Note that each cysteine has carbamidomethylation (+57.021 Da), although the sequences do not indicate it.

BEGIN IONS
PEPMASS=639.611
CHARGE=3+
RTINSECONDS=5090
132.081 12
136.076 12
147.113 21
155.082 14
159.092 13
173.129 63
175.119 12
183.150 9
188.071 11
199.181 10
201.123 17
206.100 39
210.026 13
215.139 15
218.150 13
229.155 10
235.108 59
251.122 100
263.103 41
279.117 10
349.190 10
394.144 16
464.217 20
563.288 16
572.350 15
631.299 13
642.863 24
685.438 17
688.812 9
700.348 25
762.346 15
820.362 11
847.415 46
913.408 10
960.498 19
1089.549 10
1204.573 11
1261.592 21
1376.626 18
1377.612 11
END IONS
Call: MFDFDGDEIFHVDMAK
Assignment confidence: near certain
PTMs: none
Calculated mass: 1915.8121 Da
Backbone bonds with an ion: 14 of 15
From protein: HLA class II histocompatibility antigen, DR alpha chain (HLA-DRA, P01903)
Protein positions: 48-63
Taxon: Homo sapiens
Measured neutral mass: 1915.811 Da
Peak labels: 147.11 [y1], 201.12 [y2-17], 218.15 [y2], 235.11 [FD-28 internal], 251.12 [a2], 263.10 [FD internal], 279.12 [b2], 349.19 [y3], 394.14 [b3], 464.22 [y4], 563.29 [y5], 631.30 [y11^2], 688.81 [y12^2], 700.35 [y6], 762.35 [y13^2], 847.42 [y7], 960.50 [y8], 1089.55 [y9], 1204.57 [y10], 1261.59 [y11], 1376.63 [y12]

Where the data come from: Source species: Homo sapiens. Sample conditions: material: lung tissue; clinical group: lung adenocarcinoma tumor; method: nanoLC-MS/MS, Q Exactive Plus, data-dependent, label-free. Ion dissociation was performed by HCD.